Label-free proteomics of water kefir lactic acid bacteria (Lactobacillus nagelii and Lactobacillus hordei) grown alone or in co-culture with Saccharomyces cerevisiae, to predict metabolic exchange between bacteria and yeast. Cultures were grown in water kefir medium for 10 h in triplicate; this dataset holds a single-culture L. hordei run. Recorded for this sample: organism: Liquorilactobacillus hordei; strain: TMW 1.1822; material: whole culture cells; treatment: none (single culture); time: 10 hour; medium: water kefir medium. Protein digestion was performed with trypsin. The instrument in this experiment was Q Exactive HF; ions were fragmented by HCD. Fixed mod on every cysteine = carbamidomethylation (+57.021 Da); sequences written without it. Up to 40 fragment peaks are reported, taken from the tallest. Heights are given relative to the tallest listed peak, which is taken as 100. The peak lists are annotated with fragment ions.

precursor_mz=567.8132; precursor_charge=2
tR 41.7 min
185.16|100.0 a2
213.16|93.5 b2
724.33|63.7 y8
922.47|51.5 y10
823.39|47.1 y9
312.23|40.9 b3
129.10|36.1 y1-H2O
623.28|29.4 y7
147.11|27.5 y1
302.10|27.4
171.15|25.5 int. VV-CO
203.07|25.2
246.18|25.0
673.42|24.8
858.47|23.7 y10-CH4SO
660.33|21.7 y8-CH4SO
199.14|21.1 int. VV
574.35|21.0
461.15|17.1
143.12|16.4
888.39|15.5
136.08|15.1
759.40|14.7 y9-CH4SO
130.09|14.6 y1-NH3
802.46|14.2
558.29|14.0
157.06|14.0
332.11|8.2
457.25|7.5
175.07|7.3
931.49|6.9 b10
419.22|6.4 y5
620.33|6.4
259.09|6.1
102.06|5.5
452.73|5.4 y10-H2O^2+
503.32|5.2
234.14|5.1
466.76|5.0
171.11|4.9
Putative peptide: LVVVTGM(+15.99)SGAGK
Confidence: 0.99
Modifications: oxidation on M7 | Elemental formula: C48H87N13O16S | Theoretical neutral mass: 1133.6114 Da | Matched intensity: 68% | Protein: RNase adaptor protein RapZ (BSQ49_03125, A0A3Q8CCK8) | Location: 7-18 | Neutral mass: 1133.612 Da